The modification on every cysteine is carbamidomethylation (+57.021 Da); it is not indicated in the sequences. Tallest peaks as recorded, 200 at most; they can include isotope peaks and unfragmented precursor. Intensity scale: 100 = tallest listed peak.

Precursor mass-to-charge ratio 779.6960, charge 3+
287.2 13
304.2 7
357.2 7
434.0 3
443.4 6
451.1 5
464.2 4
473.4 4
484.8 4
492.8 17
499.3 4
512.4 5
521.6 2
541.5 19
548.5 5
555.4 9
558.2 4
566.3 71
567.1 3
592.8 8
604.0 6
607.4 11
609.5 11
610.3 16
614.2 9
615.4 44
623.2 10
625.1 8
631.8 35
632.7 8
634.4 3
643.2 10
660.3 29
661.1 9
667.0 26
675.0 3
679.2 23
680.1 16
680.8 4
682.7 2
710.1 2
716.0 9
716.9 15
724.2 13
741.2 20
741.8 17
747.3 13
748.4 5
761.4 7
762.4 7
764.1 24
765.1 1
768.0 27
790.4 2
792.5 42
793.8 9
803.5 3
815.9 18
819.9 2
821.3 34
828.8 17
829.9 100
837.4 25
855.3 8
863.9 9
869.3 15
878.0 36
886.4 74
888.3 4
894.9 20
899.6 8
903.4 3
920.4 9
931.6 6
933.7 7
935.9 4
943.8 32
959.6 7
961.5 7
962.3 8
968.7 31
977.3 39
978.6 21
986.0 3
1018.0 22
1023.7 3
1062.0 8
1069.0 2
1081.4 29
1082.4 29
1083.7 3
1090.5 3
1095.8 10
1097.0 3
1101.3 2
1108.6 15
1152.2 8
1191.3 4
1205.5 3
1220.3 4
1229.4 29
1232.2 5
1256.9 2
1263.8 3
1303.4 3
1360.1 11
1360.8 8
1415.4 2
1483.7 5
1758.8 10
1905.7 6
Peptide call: KSNIS(+79.97)PNFNFMGQLLDFER
Probability: 0.85
Lower-ranked matches: KS(+79.97)NISPNFNFMGQLLDFER (confidence 0.10)
Modifications: phosphorylation on S5
Elemental formula: C101H154N27O33PS
Theoretical neutral mass: 2336.0661 Da
Precursor error: +0.0 ppm
Intensity explained: 56%
Bonds covered: 13 of 18
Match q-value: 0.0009
Order not shown by the fragments: K1-S5, E18-R19
Labelled peaks for the first candidate: 287.2: y2-NH3, 304.2: y2, 434.0: y3-NH3, 451.1: y3, 484.8: b8(2+), 492.8: b9-H3PO4(2+), 512.4: b5-H3PO4, 541.5: b9(2+), 566.3: y4, 567.1: y4 13C, 610.3: b5, 615.4: b10(2+), 631.8: b11-H3PO4(2+), 660.3: b12-H3PO4(2+), 679.2: y5, 680.8: b11(2+), 724.2: b13-H3PO4(2+), 747.3: p-H3PO4(3+), 764.1: b13-H2O(2+), 792.5: y6, 815.9: y13(2+), 821.3: b7, 829.9: b14(2+), 837.4: b15-H3PO4(2+), 886.4: b15(2+), 894.9: b16-H3PO4(2+), 903.4: y7-NH3, 920.4: y7, 943.8: b16(2+), 968.7: b17-H3PO4(2+), 977.3: y8, 1090.5: y9-H2O, 1108.6: y9, 1229.4: b10

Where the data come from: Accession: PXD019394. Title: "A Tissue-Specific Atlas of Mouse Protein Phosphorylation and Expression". The sample analysed here came from Mus musculus. Recorded for this sample: run type: fraction series; material: testis; extract: phosphopeptides, SCX-IMAC enrichment; fraction: 8. Proteins were proteolysed with trypsin. MS2 spectra: CID, acquired on LTQ Orbitrap. The fragment scans are low resolution (about ±0.5 m/z).